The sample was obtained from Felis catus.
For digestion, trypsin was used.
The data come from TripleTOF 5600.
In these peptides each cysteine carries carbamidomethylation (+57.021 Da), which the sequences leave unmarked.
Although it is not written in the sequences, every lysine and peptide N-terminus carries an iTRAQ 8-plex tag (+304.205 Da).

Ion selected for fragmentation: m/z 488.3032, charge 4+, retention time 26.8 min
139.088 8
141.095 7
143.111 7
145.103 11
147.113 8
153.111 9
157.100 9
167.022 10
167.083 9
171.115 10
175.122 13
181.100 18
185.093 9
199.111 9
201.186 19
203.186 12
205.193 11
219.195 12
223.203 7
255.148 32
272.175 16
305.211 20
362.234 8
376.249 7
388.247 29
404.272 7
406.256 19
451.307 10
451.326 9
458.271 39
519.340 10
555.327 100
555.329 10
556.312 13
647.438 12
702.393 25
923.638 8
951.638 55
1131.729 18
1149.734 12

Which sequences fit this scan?
TLKPTVFPSVPR
Confidence in the match: almost certain

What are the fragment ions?
PS-H2O internal = 167.083; y1 = 175.122; PS internal = 185.093; y2-NH3 = 255.148; y2 = 272.175; intact tag = 305.211; b1 = 406.256; y4 = 458.271; b2 = 519.340; y5 = 555.327; y6 = 702.393; a3 = 923.638; b3 = 951.638; b5-H2O = 1131.729; b5 = 1149.734